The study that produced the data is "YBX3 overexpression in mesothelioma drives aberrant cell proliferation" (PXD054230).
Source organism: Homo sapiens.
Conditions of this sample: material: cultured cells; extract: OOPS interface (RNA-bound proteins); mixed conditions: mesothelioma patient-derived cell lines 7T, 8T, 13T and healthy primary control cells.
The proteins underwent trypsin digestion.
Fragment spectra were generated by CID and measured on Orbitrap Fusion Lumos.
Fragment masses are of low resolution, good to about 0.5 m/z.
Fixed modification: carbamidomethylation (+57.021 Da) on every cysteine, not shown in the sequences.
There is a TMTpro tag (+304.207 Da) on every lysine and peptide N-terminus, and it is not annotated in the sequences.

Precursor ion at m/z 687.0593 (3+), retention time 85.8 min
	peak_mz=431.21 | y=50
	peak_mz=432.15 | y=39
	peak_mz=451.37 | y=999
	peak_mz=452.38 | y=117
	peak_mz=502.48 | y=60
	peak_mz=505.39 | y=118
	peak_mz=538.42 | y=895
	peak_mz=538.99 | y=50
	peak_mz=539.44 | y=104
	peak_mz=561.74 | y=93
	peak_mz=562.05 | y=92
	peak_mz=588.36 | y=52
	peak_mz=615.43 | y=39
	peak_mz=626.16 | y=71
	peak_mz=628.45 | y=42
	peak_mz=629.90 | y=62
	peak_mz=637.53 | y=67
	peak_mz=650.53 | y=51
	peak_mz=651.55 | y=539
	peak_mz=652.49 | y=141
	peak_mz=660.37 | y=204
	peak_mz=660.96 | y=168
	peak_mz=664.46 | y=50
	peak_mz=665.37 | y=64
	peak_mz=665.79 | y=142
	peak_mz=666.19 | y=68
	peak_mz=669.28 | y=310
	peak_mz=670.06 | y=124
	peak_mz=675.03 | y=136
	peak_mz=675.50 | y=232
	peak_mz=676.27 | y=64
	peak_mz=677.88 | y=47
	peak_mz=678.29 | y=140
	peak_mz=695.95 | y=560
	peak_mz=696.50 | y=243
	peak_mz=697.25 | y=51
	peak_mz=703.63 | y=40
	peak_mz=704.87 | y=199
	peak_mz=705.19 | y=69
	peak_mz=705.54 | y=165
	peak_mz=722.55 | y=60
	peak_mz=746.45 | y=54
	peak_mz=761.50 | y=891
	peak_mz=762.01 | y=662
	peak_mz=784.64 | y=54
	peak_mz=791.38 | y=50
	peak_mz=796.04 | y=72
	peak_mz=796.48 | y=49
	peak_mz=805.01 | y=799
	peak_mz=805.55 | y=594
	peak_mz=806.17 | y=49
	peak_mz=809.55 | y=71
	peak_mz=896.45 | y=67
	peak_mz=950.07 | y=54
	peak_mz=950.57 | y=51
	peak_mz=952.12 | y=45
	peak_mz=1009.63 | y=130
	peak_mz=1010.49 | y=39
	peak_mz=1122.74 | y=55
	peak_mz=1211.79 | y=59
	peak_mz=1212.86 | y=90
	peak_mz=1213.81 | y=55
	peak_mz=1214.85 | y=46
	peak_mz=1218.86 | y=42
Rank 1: SQNFDILQSAISK (0.99)
PTMs: only the fixed ones
Share of listed intensity explained: 58%
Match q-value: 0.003
Source protein: Testis-expressed protein 10 (TEX10, Q9NXF1)
Protein's organism: Homo sapiens
Precursor neutral mass: 2058.156 Da
Peak labels: y1 = 451.37; y1 isotope = 452.38; b6^2 = 505.39; y2 = 538.42; b7^2 = 561.74; b8^2 = 626.16; y3 = 651.55; y3 isotope = 652.49; b9-H2O^2 = 660.37; b9^2 = 669.28; b10-H2O^2 = 695.95; b10^2 or y10-H2O^2 = 704.87; y4 = 722.55; b11^2 = 761.50; b12^2 = 805.01; y5 = 809.55; b5 = 896.45; b6 = 1009.63; b6 isotope = 1010.49; b7 = 1122.74